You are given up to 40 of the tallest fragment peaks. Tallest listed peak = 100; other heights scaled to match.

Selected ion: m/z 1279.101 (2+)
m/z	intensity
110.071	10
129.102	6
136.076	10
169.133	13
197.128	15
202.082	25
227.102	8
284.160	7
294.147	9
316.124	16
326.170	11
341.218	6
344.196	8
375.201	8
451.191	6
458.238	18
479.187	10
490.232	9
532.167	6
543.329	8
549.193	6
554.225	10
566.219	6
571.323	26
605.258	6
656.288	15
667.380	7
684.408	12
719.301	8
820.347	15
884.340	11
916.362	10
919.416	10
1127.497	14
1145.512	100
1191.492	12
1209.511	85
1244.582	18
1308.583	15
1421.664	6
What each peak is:
- 294.15: y2 +M[Oxidation]K
- 554.23: y4 +ME
- 884.34: y7 +TND
- 1209.51: y10 +PEV
- 1308.58: y11 +V
- 1421.66: y12 +L
- 202.08: b2 +SN
- 316.12: b3 +N
- 479.19: b4 +Y
- 566.22: b5 +S
- 129.10: y1-H2O
- 490.23: y4-CH4SO
- 605.26: y5-CH4SO
- 719.30: y6-CH4SO
- 820.35: y7-CH4SO
- 919.42: y8-CH4SO
- 1145.51: y10-CH4SO
- 1191.49: y10-H2O
- 1244.58: y11-CH4SO
- 549.19: b5-NH3
- 451.19: a4
- 284.16: internal-SPV
- 326.17: internal-VPE
- 341.22: internal-NLL
- 344.20: internal-PVF
- 375.20: internal-FNL
- 458.24: internal-PVFN
- 571.32: internal-PVFNL
- 656.29: internal-PEVTND
- 684.41: internal-PVFNLL
- 136.08: Imm-Y
Top hit: SNNYSPVFNLLVPEVTNDMEM[Oxidation]K
Probability correct: 85%
Also possible: SNNYSPVFNLLVPEVTNDM[Oxidation]EMK (confidence 5%)
The doubt is over which residue is modified.
Modifications: oxidation on M21
Calculated mass: 2556.1876 Da
Matched intensity: 85%
Protein: SFRICE_007288 (LOC118263283, A0A2H1V2J8)
Organism: Spodoptera frugiperda
Observed mass: 2556.187 Da
Stretches of unproven order: S1-N2, P6-L10, P13-V15, T16-D18, M19-E20, M21-K22

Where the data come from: Species listed for the study: Spodoptera frugiperda and Trichoplusia ni. Recorded for this sample: strain: Sf21; material: cells; extract: tryptic peptides, high pH reversed-phase prefractionated; method: MaxQuant Andromeda peak list, HCD FTMS. Protease: trypsin. These are deconvoluted peaks, so an ion of higher charge, the precursor included, can appear at its 1+ m/z.